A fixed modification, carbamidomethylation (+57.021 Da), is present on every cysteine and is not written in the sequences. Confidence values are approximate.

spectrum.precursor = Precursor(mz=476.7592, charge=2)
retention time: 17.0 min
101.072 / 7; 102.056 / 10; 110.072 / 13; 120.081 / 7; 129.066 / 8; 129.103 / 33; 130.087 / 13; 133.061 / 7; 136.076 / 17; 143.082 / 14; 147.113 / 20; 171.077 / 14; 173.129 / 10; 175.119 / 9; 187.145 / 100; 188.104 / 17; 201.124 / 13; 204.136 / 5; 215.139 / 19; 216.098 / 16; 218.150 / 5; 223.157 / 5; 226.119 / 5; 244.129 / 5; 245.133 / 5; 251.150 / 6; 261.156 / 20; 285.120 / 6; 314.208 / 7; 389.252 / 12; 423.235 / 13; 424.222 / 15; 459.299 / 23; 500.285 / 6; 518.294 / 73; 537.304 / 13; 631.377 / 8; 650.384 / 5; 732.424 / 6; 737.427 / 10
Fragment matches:
129.103  y1-H2O
261.156  y2
147.113  y1
188.104  a2
136.076  Y immonium
216.098  b2
424.222  y3
537.304  y4
130.087  y1-NH3
737.427  y6
314.208  internal-SII
285.120  b3-H2O
650.384  y5
244.129  y2-NH3
Possible peptides:
* NTSIIYNK (0.99)
Mods: none; Monoisotopic mass: 951.5025 Da; Share of listed intensity explained: 33%; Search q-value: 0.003; Precursor neutral mass: 951.504 Da; Order taken from the database: N1-T2

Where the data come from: The digest was prepared with trypsin. Instrument and fragmentation method: Q Exactive HF, HCD.